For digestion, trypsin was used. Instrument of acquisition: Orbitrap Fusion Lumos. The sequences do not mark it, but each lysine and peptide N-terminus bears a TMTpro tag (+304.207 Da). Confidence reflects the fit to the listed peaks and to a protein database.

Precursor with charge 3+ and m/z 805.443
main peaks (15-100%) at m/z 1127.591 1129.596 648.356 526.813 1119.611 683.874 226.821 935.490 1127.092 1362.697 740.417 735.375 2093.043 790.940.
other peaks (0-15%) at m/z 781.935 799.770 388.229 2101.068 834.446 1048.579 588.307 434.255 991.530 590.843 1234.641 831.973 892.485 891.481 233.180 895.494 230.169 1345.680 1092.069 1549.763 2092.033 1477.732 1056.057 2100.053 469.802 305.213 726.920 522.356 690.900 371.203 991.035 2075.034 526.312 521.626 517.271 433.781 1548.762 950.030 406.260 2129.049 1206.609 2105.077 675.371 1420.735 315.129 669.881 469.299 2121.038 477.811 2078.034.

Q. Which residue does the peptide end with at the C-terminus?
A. Arginine, written R.

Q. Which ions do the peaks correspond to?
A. 388.229 is y(3) | 517.271 is y(4) | 588.307 is y(5) | 735.375 is y(6) | 834.446 is y(7) | 935.490 is y(8) | 1048.579 is y(9) | 1119.611 is y(10) | 1234.641 is y(11) | 1362.697 is y(12) | 1477.732 is y(13) | 1548.762 is y(14) | 991.035 is y(15)^2+ | 434.255 is b(1) | 433.781 is b(2)^2+ | 469.299 is b(3)^2+ | 526.813 is b(4)^2+ | 590.843 is b(5)^2+ | 648.356 is b(6)^2+ | 683.874 is b(7)^2+ | 740.417 is b(8)^2+ | 790.940 is b(9)^2+ | 371.203 is y(3)-NH3 | 1345.680 is y(12)-NH3 | 781.935 is b(9)-H2O^2+ | 406.260 is a(1) | 799.770 is precursor-NH3^3+ | 315.129 is int. ADQ | 305.213 is cleaved tag

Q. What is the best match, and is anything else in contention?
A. EKADQDAITVFAENVR
Posterior probability: 99%
Competing matches: none

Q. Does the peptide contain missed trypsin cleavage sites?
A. Yes: after K2 (1 in all).

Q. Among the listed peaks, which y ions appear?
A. y3, y4, y5, y6, y7, y8, y9, y10, y11, y12, y13, y14 and y15.

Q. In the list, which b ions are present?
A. b1, b2, b3, b4, b5, b6, b7, b8 and b9.

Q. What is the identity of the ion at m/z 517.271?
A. m/z 517.271 corresponds to y(4), i.e. the last 4 residues (ENVR), charge 1+.